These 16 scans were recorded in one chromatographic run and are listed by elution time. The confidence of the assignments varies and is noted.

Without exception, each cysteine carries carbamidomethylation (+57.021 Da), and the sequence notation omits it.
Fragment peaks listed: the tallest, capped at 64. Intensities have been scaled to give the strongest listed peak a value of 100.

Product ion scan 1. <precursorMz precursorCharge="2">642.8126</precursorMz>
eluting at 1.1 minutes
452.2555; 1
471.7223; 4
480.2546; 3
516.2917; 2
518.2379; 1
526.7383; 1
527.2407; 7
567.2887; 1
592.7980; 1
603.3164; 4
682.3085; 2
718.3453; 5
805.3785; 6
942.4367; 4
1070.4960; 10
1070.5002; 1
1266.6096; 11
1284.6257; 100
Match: TIQHSDSQVNR
Confidence in the match: highly likely
Runners-up: none
Peak labels:
471.72	y8^2
480.25	b4
516.29	y4
527.24	y9-NH3^2
567.29	b5
603.32	y5
682.31	b6
718.35	y6
805.38	y7
942.44	y8
1070.50	y9
1284.63	precursor

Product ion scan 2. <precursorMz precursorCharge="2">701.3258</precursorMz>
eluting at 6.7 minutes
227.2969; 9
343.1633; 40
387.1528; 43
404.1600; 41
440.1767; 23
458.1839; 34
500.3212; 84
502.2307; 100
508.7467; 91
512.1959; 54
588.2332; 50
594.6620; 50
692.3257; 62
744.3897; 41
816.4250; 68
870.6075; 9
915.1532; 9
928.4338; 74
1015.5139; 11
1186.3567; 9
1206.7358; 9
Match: EEQQHQEAFQK
Confidence in the match: about even
Runners-up: none
Peak labels:
387.15	b3
692.33	precursor-H2O^2
1015.51	y8

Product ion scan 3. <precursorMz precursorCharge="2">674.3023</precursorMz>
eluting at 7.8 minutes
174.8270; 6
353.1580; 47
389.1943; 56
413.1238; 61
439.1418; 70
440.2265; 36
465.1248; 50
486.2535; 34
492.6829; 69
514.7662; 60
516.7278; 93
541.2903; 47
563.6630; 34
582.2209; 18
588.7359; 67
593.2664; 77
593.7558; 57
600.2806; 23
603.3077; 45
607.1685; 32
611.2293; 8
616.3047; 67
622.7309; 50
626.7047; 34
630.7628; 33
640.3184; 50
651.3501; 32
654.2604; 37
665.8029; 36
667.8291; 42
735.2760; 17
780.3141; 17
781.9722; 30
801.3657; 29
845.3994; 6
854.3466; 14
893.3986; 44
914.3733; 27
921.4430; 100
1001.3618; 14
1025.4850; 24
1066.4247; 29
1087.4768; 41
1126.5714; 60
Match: YPGHIACDGETK
Confidence in the match: highly likely
Runners-up: none
Peak labels:
665.80	precursor-NH3^2
780.31	y7
893.40	y8
914.37	b8
1087.48	y10

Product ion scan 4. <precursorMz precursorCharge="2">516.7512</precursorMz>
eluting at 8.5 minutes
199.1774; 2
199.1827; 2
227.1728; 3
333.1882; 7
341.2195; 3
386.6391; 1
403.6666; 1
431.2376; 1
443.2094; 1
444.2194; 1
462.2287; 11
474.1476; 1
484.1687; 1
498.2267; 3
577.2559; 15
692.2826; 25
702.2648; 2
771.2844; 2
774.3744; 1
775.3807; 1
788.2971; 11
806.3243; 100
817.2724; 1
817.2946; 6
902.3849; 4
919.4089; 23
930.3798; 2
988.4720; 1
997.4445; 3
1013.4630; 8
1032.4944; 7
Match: LLNDDEASR
Confidence in the match: almost certain
Runners-up: none
Peak labels:
199.18	a2
227.17	b2
333.19	y3
341.22	b3
403.67	y7^2
444.22	y4-H2O
462.23	y4
474.15	internal NDDE
577.26	y5
692.28	y6
806.32	y7
902.38	y8-NH3
919.41	y8
1032.49	precursor

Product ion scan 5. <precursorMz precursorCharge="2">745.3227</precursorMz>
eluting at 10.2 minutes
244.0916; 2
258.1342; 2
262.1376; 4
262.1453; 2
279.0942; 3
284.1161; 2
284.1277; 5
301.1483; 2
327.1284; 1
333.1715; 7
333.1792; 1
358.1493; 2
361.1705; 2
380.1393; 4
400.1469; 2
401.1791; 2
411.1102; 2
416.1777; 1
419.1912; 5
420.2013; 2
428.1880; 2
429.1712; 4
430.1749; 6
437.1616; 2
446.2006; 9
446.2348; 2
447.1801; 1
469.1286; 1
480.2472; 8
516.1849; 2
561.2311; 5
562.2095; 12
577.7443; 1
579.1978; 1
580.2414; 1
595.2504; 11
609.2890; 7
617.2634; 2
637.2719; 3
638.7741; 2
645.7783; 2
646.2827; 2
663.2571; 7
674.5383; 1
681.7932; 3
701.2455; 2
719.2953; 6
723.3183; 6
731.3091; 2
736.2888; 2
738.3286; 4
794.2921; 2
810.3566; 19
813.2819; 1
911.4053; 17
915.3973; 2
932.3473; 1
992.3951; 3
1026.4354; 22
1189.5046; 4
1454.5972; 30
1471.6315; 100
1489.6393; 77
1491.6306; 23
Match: QATYDTSNEFADK
Confidence in the match: almost certain
Runners-up: none
Peak labels:
262.14	y2
284.13	b3-NH3
301.15	b3
333.18	y3
446.20	b4-H2O
447.18	b4-NH3
480.25	y4
561.23	b5-H2O
562.21	b5-NH3
595.25	y10^2
609.29	y5
637.27	y11-NH3^2
645.78	y11^2
646.28	y11^2 13C
663.26	b6-NH3
723.32	y6
810.36	y7
911.41	y8
992.40	b9-H2O
1026.44	y9
1189.50	y10
1489.64	precursor

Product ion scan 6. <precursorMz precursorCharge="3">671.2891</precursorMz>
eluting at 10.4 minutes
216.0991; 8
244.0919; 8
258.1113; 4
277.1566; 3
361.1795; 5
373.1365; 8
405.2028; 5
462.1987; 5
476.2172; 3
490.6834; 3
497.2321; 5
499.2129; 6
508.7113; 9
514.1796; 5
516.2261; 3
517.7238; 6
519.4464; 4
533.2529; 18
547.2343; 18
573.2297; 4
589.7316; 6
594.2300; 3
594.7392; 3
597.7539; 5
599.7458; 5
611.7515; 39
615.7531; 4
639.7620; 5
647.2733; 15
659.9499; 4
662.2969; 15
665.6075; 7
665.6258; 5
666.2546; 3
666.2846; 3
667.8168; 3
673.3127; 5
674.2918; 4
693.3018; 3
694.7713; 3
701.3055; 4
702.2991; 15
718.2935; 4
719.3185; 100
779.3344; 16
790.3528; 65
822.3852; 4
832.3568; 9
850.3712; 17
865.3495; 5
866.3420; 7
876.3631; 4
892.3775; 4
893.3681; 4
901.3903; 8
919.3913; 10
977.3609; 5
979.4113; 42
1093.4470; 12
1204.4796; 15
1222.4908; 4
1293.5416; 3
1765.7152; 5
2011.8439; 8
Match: DIYHYSAENEAGEQEEK
Confidence in the match: almost certain
Runners-up: none
Peak labels:
216.10	internal EN-CO
244.09	internal EN
373.14	internal ENE
405.20	y3
508.71	y9-NH3^2
516.23	y4-NH3
533.25	y4
547.23	b9^2
573.23	y10-NH3^2
611.75	b10^2
647.27	b11^2
662.30	y5
665.61	precursor-NH3^3
674.29	b5-H2O
701.31	y6-H2O
702.30	y6-NH3
719.32	y6
779.33	b6
790.35	y7
832.36	b7-H2O
850.37	b7
892.38	y15^2
901.39	y8-H2O
919.39	y8
979.41	b8
1093.45	b9
1204.48	b10-H2O
1222.49	b10
1293.54	b11
1765.72	y15-H2O
2011.84	precursor

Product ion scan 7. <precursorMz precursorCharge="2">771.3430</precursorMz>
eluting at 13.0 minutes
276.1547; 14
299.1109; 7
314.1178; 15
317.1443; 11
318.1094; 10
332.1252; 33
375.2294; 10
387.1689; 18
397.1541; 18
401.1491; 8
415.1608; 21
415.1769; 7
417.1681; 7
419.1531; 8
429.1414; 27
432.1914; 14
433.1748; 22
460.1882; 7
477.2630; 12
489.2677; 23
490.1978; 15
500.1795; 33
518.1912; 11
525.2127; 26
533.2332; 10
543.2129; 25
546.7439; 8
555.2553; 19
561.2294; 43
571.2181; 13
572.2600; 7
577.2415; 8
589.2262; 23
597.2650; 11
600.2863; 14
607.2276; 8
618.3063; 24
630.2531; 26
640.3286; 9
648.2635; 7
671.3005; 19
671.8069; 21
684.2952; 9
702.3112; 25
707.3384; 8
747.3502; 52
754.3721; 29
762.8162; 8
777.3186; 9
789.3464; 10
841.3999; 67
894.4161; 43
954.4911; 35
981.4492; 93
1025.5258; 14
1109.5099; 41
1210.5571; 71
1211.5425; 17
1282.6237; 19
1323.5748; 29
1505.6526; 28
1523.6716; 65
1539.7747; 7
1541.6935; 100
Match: EAMTQSFEENVEK
Confidence in the match: almost certain
Runners-up: none
Peak labels:
276.15	y2
314.12	b3-H2O
317.14	internal TQS
332.13	b3
415.16	b4-H2O
432.19	internal AMTQ
433.17	b4
489.27	y4
533.23	a5
546.74	y9-NH3^2
555.26	y9^2
561.23	b5
597.27	y10-NH3^2
618.31	y5
630.25	b6-H2O
648.26	b6
671.30	y11^2
671.81	y11^2 13C
747.35	y6
777.32	b7-H2O
894.42	y7
981.45	y8
1109.51	y9
1210.56	y10
1323.57	y11-H2O

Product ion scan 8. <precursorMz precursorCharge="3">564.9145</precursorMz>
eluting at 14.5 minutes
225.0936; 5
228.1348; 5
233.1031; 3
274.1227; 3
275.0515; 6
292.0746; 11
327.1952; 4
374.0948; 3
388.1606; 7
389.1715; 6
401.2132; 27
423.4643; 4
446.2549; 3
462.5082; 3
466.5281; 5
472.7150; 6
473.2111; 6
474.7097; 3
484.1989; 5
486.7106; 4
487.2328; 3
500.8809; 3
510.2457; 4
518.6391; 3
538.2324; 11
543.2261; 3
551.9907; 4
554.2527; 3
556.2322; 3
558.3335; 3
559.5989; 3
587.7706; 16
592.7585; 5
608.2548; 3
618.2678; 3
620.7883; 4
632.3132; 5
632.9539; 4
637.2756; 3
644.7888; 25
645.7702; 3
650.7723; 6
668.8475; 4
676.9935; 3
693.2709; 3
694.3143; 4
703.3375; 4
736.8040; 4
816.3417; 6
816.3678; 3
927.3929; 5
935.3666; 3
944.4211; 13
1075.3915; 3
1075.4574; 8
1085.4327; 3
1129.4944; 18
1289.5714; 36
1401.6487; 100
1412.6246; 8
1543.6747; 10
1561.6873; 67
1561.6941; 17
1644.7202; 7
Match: MCLNVMQDHYPER
Confidence in the match: almost certain
Runners-up: none
Peak labels:
228.13	internal LN
274.12	internal CL
292.07	b2
388.16	internal CLN
401.21	y3
472.72	y7^2
487.23	internal CLNV
538.23	y8^2
556.23	b9-H2O^2
587.77	y9^2
618.27	b5
644.79	y10^2
816.37	y6
927.39	y7-NH3
944.42	y7
1075.46	y8
1401.65	y11
1543.67	y12-H2O
1561.69	y12

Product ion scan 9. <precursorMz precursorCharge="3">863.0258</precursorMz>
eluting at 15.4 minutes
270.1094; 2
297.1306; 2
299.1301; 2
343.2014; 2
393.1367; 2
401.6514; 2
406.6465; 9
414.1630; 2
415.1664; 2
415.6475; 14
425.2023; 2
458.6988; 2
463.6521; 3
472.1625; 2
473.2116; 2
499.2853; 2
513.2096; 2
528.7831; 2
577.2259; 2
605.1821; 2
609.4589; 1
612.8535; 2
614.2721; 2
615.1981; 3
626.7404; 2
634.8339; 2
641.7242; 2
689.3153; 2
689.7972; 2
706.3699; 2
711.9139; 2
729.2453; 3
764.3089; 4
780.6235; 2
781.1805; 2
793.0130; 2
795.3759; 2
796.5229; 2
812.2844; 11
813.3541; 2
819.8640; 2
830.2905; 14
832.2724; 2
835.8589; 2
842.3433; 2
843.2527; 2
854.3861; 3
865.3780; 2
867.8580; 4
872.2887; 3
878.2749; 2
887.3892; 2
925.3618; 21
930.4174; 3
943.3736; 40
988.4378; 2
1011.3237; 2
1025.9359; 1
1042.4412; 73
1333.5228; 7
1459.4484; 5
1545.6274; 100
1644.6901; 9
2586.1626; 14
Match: HMDCANTLVPSGGDYDNLSDDYK
Confidence in the match: highly likely
Runners-up: none
Peak labels:
393.14	internal YDN
406.65	b7-H2O^2
414.16	internal PSGGD
415.65	b7^2
425.20	y3
513.21	b9-NH3^2
577.23	internal PSGGDY
615.20	b5
729.25	b6
764.31	y14-H2O^2
812.28	b7-H2O
830.29	b7
854.39	y7
925.36	b8-H2O
943.37	b8
1042.44	b9
1545.63	y14
1644.69	y15

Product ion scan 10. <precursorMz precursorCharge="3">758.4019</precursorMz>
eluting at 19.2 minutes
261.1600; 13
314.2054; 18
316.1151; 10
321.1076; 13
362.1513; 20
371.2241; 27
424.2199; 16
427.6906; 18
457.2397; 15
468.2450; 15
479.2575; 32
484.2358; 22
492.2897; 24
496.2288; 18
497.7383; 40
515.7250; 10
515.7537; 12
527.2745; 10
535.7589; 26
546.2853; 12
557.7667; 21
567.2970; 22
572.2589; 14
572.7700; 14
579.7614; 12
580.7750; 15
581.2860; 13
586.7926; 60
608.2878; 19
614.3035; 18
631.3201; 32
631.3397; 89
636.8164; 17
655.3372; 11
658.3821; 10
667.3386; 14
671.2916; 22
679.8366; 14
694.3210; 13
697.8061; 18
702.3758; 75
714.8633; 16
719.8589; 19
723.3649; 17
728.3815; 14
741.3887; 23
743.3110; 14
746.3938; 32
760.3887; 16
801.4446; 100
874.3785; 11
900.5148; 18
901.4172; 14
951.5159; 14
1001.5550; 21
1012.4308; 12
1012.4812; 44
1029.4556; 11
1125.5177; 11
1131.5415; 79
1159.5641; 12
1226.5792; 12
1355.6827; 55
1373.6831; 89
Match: TLAPHGTYNGFITVVAAENVAK
Confidence in the match: highly likely
Runners-up: none
Peak labels:
314.21	internal ITV
497.74	b10-H2O^2
631.34	y6
636.82	b12^2
702.38	y7
801.44	y8
900.51	y9
1001.56	y10
1012.48	b10
1355.68	b13-H2O
1373.68	b13

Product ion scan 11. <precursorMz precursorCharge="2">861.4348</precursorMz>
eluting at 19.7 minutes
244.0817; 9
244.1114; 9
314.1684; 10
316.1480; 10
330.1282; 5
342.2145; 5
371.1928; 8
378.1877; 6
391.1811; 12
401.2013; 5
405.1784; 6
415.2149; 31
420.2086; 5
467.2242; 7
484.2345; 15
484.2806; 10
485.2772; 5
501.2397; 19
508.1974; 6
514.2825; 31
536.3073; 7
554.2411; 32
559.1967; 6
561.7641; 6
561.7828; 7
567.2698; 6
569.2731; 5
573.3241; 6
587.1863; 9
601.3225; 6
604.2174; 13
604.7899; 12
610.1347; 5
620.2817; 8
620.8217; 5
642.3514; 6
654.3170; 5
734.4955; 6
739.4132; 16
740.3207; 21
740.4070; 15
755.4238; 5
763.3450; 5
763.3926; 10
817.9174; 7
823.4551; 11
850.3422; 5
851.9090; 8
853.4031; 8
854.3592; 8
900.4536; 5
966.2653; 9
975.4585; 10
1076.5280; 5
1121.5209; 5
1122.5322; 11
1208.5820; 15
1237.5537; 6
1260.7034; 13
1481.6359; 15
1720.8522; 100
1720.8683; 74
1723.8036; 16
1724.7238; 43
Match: SLDVVSPGSLAEFEGSK
Confidence in the match: almost certain
Runners-up: none
Peak labels:
316.15	b3
415.21	b4
420.21	y4
484.23	y9^2
514.28	b5
567.27	y5
573.32	a6
601.32	b6
604.79	y12^2
654.32	y13^2
817.92	y16^2
1121.52	y11
1208.58	y12

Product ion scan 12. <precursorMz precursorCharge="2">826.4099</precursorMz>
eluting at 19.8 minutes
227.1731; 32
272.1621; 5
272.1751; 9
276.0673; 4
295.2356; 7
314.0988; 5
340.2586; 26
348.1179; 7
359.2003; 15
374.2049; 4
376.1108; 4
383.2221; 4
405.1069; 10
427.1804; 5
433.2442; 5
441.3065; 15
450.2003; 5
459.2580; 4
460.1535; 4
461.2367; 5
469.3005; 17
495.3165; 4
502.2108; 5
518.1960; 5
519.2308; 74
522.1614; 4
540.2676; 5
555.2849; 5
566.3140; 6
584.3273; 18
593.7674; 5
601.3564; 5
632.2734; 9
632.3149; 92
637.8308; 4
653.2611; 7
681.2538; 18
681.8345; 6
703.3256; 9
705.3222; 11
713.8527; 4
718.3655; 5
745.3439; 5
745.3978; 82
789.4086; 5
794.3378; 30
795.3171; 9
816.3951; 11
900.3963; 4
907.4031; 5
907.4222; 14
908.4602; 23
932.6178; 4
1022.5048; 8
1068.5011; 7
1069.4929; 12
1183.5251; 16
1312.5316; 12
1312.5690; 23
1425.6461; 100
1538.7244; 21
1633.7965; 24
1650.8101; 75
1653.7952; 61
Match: IIIEDCYLLCSPR
Confidence in the match: almost certain
Runners-up: none
Peak labels:
227.17	b2
272.18	y2
340.26	b3
359.20	y3
405.11	internal EDC
441.31	a4
469.30	b4
502.21	y4-NH3
519.23	y4
566.31	b5-H2O
584.33	b5
632.31	y5
745.40	y6
907.42	b7
908.46	y7
1068.50	y8
1183.53	y9
1312.57	y10
1425.65	y11
1538.72	y12

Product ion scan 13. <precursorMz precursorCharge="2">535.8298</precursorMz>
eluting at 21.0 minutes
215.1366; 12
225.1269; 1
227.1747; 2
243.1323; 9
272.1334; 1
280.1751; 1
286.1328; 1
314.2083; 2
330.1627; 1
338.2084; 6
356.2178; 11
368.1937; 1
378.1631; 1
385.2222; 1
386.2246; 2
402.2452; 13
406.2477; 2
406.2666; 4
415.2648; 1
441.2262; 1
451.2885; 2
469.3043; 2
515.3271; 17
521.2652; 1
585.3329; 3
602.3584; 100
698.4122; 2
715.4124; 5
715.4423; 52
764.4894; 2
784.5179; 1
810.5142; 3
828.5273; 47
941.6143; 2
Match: EILLSIINR
Confidence in the match: almost certain
Runners-up: none
Peak labels:
215.14	a2
225.13	b2-H2O
227.17	internal IL
243.13	b2
272.13	y2-NH3
314.21	internal LLS
338.21	b3-H2O
356.22	b3
385.22	y3-NH3
402.25	y3
406.25	y7-NH3^2
451.29	b4-H2O
469.30	b4
515.33	y4
585.33	y5-NH3
602.36	y5
698.41	y6-NH3
715.44	y6
764.49	b7-H2O
810.51	y7-H2O
828.53	y7
941.61	y8

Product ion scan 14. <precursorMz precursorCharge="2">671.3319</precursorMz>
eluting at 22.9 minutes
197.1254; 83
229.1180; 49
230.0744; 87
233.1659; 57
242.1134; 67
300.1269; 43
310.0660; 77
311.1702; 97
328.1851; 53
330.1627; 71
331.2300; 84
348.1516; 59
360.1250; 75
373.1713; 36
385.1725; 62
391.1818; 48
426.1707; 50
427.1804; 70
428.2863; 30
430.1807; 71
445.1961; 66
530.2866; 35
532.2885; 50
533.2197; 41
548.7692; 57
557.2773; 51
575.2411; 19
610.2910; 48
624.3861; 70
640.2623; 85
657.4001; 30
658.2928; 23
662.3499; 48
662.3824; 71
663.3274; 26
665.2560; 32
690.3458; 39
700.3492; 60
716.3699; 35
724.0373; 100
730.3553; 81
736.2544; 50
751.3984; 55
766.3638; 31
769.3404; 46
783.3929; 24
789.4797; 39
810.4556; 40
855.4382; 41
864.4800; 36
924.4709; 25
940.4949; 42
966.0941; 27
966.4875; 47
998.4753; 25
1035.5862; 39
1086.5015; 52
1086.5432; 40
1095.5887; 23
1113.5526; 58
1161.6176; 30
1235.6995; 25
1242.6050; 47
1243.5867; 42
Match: VEFLSDFLEDK
Confidence in the match: highly likely
Runners-up: none
Peak labels:
229.12	b2
373.17	y3-H2O
391.18	y3
548.77	y9-NH3^2
557.28	y9^2
766.36	y6
966.49	y8
1113.55	y9
1242.61	y10

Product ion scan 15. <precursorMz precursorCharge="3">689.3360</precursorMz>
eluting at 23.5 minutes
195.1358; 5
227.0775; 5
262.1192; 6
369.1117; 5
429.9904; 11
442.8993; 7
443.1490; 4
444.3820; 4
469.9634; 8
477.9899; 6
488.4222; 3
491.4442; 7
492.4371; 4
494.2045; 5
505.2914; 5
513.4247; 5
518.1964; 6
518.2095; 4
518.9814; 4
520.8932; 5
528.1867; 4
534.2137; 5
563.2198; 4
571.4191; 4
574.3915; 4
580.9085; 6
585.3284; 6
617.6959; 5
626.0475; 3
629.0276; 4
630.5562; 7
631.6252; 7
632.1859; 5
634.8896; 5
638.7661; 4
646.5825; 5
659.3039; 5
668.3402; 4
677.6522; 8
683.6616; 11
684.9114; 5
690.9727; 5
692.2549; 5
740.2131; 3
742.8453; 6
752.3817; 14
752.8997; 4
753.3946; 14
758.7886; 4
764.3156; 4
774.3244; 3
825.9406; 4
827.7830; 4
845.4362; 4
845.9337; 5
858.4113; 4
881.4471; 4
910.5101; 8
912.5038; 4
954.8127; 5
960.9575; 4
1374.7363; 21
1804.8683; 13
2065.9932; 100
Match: FNDWETYTVHDVASLLR
Confidence in the match: highly likely
Runners-up: none
Peak labels:
262.12	b2
505.29	y9^2
563.22	b4
638.77	b10-NH3^2
683.66	precursor-NH3^3
692.25	b5
752.38	y13^2
845.44	y14^2
845.93	y14^2 13C
910.51	y8
1374.74	y12
1804.87	y15
2065.99	precursor

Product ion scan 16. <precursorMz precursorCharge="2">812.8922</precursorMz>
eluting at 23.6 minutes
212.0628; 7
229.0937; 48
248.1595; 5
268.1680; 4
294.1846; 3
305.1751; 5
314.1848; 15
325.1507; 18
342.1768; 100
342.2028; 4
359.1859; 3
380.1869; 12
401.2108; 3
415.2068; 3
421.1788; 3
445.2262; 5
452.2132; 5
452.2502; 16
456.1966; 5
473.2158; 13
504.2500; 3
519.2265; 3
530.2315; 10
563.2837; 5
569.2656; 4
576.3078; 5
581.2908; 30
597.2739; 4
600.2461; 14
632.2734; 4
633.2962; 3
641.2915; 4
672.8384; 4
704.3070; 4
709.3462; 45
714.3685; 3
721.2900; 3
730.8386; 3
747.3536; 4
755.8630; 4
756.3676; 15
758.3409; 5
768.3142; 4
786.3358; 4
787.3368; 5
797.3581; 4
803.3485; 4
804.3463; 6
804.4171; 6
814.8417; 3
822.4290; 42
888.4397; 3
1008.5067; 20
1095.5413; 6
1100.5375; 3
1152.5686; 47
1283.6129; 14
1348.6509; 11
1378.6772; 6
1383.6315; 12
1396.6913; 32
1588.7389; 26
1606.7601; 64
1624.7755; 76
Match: NNLMGSWLQEFGTK
Confidence in the match: almost certain
Runners-up: none
Peak labels:
212.06	b2-NH3
229.09	b2
248.16	y2
314.18	a3
325.15	b3-NH3
342.18	b3
452.25	y4
456.20	b4-NH3
473.22	b4
530.23	b5
563.28	y5-H2O
581.29	y5
600.25	b6-NH3
633.30	y11-H2O^2
709.35	y6
747.35	y13-NH3^2
755.86	y13^2
786.34	b7-NH3
803.35	b7
804.42	y7-H2O
822.43	y7
1008.51	y8
1095.54	y9
1152.57	y10
1283.61	y11
1378.68	y12-H2O
1396.69	y12
1624.78	precursor

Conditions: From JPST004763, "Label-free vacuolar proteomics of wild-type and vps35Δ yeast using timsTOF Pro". Sample source (organism): Saccharomyces cerevisiae. Digestion: trypsin. The instrument in this experiment was timsTOF Pro.